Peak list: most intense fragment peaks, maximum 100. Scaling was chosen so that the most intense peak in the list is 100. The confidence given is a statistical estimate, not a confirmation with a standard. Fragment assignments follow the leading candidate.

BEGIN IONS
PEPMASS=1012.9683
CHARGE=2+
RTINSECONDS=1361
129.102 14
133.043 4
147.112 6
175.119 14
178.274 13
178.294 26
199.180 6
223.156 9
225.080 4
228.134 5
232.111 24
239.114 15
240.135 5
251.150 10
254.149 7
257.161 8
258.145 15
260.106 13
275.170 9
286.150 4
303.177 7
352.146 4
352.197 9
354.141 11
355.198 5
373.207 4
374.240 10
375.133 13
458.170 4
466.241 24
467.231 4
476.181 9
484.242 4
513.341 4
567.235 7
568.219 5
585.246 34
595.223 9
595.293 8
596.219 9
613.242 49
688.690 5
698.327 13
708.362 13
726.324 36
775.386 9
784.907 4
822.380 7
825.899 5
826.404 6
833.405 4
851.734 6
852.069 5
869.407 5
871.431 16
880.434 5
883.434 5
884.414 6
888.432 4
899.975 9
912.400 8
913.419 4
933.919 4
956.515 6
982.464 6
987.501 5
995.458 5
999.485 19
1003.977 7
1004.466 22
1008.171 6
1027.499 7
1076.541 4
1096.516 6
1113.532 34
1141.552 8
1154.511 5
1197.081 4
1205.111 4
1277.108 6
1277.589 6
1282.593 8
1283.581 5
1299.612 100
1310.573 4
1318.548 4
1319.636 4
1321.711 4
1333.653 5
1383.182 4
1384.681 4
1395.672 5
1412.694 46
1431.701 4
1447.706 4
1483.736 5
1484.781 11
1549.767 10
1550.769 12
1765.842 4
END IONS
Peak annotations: 133.043 is a1, 175.119 is y1, 223.156 is internal-HI-CO, 232.111 is a2, 239.114 is internal-TH, 251.150 is internal-HI, 260.106 is b2, 286.150 is y2-NH3, 303.177 is y2, 352.197 is internal-THI, 354.141 is internal-DTH, 375.133 is b3, 458.170 is b4-H2O, 466.241 is y3, 476.181 is b4, 585.246 is a5, 595.223 is b5-H2O, 595.293 is y4, 613.242 is b5, 698.327 is y10-NH3²⁺, 708.362 is y5, 726.324 is b6, 775.386 is y11²⁺, 825.899 is y12²⁺, 826.404 is y12²⁺ 13C, 871.431 is y6, 884.414 is a7, 912.400 is b7, 982.464 is y7-NH3, 999.485 is y7, 1003.977 is p-H2O²⁺, 1004.466 is p-NH3²⁺, 1096.516 is y8-NH3, 1113.532 is y8, 1154.511 is b9, 1282.593 is y9-NH3, 1299.612 is y9, 1395.672 is y10-NH3, 1412.694 is y10, 1549.767 is y11, 1550.769 is y11 13C, 1765.842 is y13
Peptide: C[+57.0215]VDTHIWNQYLEYQR [confident]
Chemical formula: C90H129N25O27S; Calculated mass: 2023.9210 Da; Mass error: +0.5 ppm; Bond coverage: 13 of 14; Source protein: Damage-control phosphatase ARMT1 (Armt1, A6H630); Location: 82-96

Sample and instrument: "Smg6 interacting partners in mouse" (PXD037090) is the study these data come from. The origin of the sample is Mus musculus. Recorded for this sample: material: chromatoid body from testis; genotype: Smg6 germ-cell conditional knockout (Ngn3-Cre); extract: DDX4 immunoprecipitation (chromatoid body isolation). The peptides result from digestion with trypsin. Fragmentation by HCD; spectra measured on LTQ Orbitrap Elite.